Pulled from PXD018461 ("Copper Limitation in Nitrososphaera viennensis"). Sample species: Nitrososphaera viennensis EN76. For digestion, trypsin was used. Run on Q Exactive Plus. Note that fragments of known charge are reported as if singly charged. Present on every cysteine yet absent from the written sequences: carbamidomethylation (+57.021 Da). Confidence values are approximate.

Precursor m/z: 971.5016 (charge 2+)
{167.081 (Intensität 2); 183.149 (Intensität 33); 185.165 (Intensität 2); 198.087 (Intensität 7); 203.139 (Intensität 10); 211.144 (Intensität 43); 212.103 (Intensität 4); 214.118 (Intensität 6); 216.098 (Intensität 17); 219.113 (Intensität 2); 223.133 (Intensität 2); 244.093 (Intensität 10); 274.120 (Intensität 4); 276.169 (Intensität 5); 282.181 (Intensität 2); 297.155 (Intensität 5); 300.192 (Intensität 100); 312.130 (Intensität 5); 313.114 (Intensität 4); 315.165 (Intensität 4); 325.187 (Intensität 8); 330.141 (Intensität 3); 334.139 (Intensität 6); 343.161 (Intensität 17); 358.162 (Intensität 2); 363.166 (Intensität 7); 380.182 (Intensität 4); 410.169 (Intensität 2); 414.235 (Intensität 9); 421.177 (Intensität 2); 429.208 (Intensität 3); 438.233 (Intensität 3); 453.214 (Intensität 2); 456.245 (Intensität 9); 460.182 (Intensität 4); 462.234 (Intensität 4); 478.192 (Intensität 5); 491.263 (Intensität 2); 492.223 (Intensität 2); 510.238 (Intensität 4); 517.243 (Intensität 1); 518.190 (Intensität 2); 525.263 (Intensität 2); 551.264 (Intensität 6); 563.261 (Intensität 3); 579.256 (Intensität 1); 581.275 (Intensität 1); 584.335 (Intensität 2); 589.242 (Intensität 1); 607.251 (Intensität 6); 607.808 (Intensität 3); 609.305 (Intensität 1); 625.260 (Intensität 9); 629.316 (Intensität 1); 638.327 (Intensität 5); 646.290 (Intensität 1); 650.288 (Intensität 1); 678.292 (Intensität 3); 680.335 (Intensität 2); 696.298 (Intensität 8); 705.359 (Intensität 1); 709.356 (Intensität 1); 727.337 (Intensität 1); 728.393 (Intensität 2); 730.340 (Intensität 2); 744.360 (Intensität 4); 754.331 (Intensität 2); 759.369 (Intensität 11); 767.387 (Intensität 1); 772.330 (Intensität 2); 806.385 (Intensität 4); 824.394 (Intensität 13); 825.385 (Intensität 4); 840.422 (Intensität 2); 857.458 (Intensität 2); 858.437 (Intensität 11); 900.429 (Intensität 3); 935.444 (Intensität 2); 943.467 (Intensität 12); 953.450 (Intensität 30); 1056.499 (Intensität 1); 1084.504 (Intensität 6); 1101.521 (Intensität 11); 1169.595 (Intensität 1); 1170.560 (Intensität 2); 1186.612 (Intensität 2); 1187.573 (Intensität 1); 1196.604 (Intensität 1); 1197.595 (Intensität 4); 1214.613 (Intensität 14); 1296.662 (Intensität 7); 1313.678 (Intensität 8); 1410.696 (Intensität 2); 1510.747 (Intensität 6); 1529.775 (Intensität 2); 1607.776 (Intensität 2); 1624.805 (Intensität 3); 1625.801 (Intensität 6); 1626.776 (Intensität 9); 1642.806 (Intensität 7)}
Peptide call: QDVIKCLDEIVNTNPLA - near certain
Elemental formula: C83H140N22O29S; Theoretical neutral mass: 1940.9877 Da; Mass error: +0.5 ppm; Share of listed intensity explained: 61%; Cleavages seen: 11 of 16; From protein: Putative iron-containing alcohol dehydrogenase (NVIE_027580, A0A060HPH1); Protein positions: 300-316; Observed mass: 1940.989 Da
Fragment matches: 183.149 -> int(PL-CO), 203.139 -> y2+, 211.144 -> int(PL), 212.103 -> int(NP), 214.118 -> int(VN), 216.098 -> a2+, 244.093 -> b2+, 274.120 -> int(CL), 282.181 -> y3-H2O+, 300.192 -> y3+, 312.130 -> int(NTN-H2O), 315.165 -> a3+, 325.187 -> int(NPL), 330.141 -> int(NTN), 343.161 -> b3+, 358.162 -> int(LDE), 414.235 -> y4+, 429.208 -> int(VNTN), 438.233 -> b4-H2O+, 456.245 -> b4+, 517.243 -> int(KCLD), 518.190 -> int(CLDE), 551.264 -> b9++, 584.335 -> b5+, 607.808 -> b10++, 705.359 -> b12-H2O++, 727.337 -> b6-NH3+, 728.393 -> y7+, 840.422 -> b7-NH3+, 857.458 -> b7+, 1084.504 -> b9-NH3+, 1101.521 -> b9+, 1186.612 -> a10+, 1196.604 -> b10-H2O+, 1214.613 -> b10+, 1296.662 -> b11-NH3+, 1313.678 -> b11+, 1410.696 -> b12-NH3+, 1510.747 -> b13-H2O+, 1624.805 -> b14-H2O+, 1625.801 -> b14-H2O+ M+1, 1642.806 -> b14+